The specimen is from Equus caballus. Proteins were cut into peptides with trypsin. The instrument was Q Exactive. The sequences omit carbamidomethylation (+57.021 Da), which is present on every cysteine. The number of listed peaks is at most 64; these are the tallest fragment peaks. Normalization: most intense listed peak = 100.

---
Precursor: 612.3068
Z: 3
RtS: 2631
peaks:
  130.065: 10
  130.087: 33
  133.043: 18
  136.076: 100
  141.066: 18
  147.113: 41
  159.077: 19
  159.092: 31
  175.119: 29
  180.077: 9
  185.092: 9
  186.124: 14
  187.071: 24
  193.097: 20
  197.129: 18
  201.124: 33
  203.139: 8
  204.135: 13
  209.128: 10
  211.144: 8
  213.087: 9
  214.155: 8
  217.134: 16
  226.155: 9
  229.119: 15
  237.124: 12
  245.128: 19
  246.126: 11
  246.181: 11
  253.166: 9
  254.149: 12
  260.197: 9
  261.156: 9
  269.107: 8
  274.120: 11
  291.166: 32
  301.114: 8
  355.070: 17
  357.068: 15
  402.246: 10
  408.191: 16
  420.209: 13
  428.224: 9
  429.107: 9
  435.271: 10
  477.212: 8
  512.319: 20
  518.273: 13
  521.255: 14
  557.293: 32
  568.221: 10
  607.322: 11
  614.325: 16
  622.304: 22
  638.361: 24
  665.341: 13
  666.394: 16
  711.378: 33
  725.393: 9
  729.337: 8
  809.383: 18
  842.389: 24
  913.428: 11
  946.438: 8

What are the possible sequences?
{"KLPFYCLAGYTTESGK": "99%"}

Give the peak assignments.
130.087: y1-NH3, 133.043: imm(C(cam)), 136.076: imm(Y), 147.113: y1, 186.124: y2-H2O, 204.135: y2, 291.166: y3, 408.191: int. PFY, 420.209: y4, 521.255: y5, 568.221: int. PFYC, 622.304: y6, 842.389: y8, 913.428: y9

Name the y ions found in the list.
y1, y2, y3, y4, y5, y6, y8 and y9.

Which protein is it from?
Coagulation factor XIII B chain (F13B, A0A9L0S2P1), residues 108 to 123.

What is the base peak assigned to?
m/z 136.076 represents imm(Y), namely the immonium ion of tyrosine.